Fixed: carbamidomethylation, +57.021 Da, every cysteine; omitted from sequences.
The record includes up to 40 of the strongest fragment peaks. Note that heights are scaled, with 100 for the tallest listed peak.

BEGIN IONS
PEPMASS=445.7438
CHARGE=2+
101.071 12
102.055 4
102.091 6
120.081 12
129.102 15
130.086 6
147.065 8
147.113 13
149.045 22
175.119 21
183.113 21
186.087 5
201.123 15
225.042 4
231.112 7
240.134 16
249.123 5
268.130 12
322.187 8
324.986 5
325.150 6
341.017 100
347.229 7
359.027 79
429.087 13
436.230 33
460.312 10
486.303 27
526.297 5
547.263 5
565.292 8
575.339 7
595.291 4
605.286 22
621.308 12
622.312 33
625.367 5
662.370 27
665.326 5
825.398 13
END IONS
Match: EVSDLSLK (prob. 0.70) / DTVDISLK (prob. 0.15)
Neutral mass: 889.473 Da
What each peak is (first sequence): a1 102.055; y1-H2O 129.102; y1-NH3 130.086; y1 147.113; a2 201.123; y3 347.229; y4 460.312; y5 575.339; y6 662.370

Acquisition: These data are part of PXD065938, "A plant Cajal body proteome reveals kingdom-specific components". The material is from Nicotiana benthamiana. Sample details: material: leaf nuclear fractions and isolated Cajal bodies; extract: fluorescence-activated sorted nuclei and particles, crosslink reversed; method: label-free, Orbitrap Exploris 480, top20 HCD; pooled peak list. enzyme=trypsin. These are deconvoluted peaks, so an ion of higher charge, the precursor included, can appear at its 1+ m/z.